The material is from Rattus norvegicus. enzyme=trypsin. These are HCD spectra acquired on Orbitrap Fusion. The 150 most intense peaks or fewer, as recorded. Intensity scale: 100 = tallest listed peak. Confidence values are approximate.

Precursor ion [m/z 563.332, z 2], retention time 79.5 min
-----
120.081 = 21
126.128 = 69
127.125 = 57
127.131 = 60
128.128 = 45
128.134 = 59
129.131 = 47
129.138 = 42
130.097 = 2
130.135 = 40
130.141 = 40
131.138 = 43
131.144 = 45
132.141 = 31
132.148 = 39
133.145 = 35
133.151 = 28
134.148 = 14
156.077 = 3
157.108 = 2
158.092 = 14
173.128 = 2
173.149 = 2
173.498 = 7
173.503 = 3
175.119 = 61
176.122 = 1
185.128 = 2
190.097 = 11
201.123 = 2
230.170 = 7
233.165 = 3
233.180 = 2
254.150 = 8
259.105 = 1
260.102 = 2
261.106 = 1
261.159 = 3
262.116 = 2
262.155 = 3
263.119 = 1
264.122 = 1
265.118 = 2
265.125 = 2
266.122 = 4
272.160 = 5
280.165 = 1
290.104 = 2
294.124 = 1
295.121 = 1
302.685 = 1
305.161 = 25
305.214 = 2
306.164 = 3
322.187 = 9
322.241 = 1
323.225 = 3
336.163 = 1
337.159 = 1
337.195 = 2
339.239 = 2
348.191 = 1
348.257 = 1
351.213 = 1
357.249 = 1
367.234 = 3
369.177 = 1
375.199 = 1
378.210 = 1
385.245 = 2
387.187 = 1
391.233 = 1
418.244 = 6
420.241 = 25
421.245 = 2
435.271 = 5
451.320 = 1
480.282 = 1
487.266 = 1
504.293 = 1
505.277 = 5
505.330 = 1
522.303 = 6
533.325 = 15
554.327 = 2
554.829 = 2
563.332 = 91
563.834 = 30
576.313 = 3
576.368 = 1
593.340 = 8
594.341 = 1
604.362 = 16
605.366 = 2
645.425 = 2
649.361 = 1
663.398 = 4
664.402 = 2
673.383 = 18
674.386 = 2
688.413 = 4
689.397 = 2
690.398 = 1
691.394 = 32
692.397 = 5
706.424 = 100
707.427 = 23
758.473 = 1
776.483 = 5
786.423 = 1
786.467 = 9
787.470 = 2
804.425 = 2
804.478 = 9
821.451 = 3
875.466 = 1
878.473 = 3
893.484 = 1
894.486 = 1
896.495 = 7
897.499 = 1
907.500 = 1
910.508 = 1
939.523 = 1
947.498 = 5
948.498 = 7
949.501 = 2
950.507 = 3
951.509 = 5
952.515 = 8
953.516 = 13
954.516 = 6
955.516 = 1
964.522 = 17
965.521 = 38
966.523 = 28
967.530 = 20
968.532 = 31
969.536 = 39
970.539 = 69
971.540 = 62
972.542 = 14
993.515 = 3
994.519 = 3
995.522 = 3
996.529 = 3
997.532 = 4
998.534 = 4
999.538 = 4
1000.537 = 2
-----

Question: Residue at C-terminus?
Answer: R, arginine.

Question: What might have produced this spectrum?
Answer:
* (+304.21)-DIASLFR: very high

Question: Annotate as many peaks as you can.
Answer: 120.081 -> immonium F; 126.128 -> reporter ion; 127.125 -> reporter ion; 127.131 -> reporter ion; 128.128 -> reporter ion; 128.134 -> reporter ion; 129.131 -> reporter ion; 129.138 -> reporter ion; 130.135 -> reporter ion; 130.141 -> reporter ion; 131.138 -> reporter ion; 131.144 -> reporter ion; 132.141 -> reporter ion; 132.148 -> reporter ion; 133.145 -> reporter ion; 133.151 -> reporter ion; 134.148 -> reporter ion; 157.108 -> y1-H2O; 158.092 -> y1-NH3; 173.128 -> int SL-CO; 175.119 -> y1; 176.122 -> y1 M+1; 185.128 -> int IA; 201.123 -> int SL; 233.165 -> int LF-CO; 254.150 -> int IAS-H2O; 261.159 -> int LF; 272.160 -> int IAS; 305.161 -> y2-NH3; 305.214 -> intact tag; 306.164 -> y2-NH3 M+1; 322.187 -> y2; 348.191 -> int SLF; 385.245 -> int IASL; 418.244 -> y3-NH3; 420.241 -> b1; 421.245 -> b1 M+1; 435.271 -> y3; 504.293 -> y4-H2O; 505.277 -> y4-NH3; 505.330 -> a2; 522.303 -> y4; 533.325 -> b2; 554.327 -> prec-H2O²⁺; 554.829 -> prec-H2O²⁺ M+1; 563.332 -> prec²⁺; 563.834 -> prec²⁺ M+1; 576.313 -> y5-NH3; 576.368 -> a3; 593.340 -> y5; 594.341 -> y5 M+1; 604.362 -> b3; 605.366 -> b3 M+1; 663.398 -> a4; 664.402 -> a4 M+1; 673.383 -> b4-H2O; 674.386 -> b4-H2O M+1; 688.413 -> y6-H2O; 689.397 -> y6-NH3; 690.398 -> y6-NH3 M+1; 691.394 -> b4; 692.397 -> b4 M+1; 706.424 -> y6; 707.427 -> y6 M+1; 776.483 -> a5; 786.467 -> b5-H2O; 787.470 -> b5-H2O M+1; 804.478 -> b5

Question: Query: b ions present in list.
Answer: b1, b2, b3, b4 and b5.

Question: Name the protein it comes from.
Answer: Phosphoinositide 3-kinase regulatory subunit 4 (Pik3r4, P0C0R5), residues 737 to 743.

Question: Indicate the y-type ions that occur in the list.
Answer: y1, y2, y3, y4, y5 and y6.